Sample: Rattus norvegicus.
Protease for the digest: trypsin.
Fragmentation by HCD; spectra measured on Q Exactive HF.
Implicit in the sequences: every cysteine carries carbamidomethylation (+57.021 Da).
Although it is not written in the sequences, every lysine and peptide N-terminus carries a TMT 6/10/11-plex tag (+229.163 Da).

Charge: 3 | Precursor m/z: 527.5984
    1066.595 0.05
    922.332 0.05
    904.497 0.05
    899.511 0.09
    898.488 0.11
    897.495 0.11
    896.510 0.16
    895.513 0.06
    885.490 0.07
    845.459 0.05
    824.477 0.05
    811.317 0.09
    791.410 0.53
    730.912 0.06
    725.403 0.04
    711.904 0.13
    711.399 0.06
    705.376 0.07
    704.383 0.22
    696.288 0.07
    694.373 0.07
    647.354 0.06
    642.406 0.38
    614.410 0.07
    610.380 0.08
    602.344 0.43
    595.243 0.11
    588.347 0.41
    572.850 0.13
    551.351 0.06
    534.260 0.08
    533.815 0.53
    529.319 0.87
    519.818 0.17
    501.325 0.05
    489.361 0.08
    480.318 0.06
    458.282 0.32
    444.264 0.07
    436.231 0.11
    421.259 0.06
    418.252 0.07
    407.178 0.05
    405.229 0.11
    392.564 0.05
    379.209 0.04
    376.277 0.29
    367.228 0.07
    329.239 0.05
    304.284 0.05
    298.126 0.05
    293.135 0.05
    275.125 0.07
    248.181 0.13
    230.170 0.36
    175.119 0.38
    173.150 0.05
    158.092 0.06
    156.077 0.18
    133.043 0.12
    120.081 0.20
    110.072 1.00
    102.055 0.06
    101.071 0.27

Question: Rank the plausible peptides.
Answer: LDALQDTGMNHH, probability 99%

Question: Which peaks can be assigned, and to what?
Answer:
- imm(Q), 101.07
- imm(H), 110.07
- y1+, 156.08
- whole tag, 230.17
- y2-H2O+, 275.13
- y2+, 293.14
- y5++, 298.13
- y3+, 407.18
- b2+, 458.28
- a3+, 501.33
- b3+, 529.32
- y5+, 595.24
- a4+, 614.41
- b4+, 642.41
- y6+, 696.29
- y7+, 811.32
- b6+, 885.49

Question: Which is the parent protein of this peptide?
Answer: Nucleobindin-2 (Nucb2, Q9JI85), residues 122 to 133.

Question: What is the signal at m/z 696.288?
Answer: Assignment for m/z 696.288: y6+, i.e. the last 6 residues (TGMNHH), charge 1+.

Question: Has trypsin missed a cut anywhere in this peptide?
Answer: No site was missed.

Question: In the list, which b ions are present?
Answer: b2, b3, b4 and b6.